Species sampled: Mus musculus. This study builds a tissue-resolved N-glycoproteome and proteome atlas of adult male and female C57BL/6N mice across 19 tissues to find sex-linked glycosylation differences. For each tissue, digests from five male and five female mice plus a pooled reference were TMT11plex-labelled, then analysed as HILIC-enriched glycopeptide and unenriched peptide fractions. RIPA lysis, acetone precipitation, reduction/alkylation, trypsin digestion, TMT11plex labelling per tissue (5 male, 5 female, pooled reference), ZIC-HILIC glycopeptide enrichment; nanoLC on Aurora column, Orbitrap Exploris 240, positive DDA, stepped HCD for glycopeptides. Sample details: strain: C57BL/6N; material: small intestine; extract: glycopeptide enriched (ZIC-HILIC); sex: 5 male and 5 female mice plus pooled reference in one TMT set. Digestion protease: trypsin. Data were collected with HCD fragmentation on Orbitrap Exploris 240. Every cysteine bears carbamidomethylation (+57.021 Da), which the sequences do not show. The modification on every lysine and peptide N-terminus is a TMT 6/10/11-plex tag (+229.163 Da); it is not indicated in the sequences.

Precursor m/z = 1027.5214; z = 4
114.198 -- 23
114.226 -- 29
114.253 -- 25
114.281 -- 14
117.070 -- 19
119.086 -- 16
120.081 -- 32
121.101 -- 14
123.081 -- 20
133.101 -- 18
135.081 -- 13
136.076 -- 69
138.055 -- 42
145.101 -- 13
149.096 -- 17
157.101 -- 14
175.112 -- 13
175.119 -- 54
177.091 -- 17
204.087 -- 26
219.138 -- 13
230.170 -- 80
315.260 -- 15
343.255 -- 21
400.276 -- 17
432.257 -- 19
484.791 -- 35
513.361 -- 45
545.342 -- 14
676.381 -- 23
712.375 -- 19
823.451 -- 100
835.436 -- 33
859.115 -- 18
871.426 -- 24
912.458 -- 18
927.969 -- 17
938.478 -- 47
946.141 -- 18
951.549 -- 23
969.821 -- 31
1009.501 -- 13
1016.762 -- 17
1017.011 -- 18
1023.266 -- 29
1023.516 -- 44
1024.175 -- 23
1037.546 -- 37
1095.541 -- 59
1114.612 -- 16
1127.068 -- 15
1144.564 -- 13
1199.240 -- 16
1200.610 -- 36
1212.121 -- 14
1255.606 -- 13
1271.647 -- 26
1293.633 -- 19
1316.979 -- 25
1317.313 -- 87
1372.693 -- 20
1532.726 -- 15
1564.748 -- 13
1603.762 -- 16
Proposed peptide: LGLPSRDYYECTGIYKEACTAYVDFMISVAR, probability 99%
PTMs: only the fixed ones
Molecular formula: C178[13C]8H286N42[15N]2O54S3
Calculated mass: 4106.0357 Da
Mass error: +5.1 ppm
Bond coverage: 21 of 30
Species: Mus musculus
Observed mass: 4106.056 Da
Order not fixed by the main ion series: P4-D7, Y8-E10, C11-T12, K16-E17, S28-A30
Labelled peaks:
immonium F 120.081
immonium Y 136.076
y_1 175.119
intact tag 230.170
a_1 315.260
b_1 343.255
b_2 400.276
y_4 432.257
b_7++ 484.791
b_3 513.361
y_5 545.342
y_6 676.381
b_10++ 712.375
y_7 823.451
b_17+++ 835.436
b_18+++ 859.115
b_13++ 871.426
b_19+++ 912.458
b_14++ 927.969
y_8 938.478
b_20+++ 946.141
b_7-NH3 951.549
b_21+++ 969.821
b_15++ 1009.501
prec-NH3++++ 1023.266
prec-NH3++++ iso1 1023.516
b_22+++ 1024.175
y_9 1037.546
b_24+++ 1095.541
b_8-NH3 1114.612
y_17++ 1127.068
b_25+++ 1144.564
y_10 1200.610
y_19++ 1212.121
y_30+++ 1255.606
y_11 1271.647
y_12 1372.693
y_13 1532.726
y_14 1603.762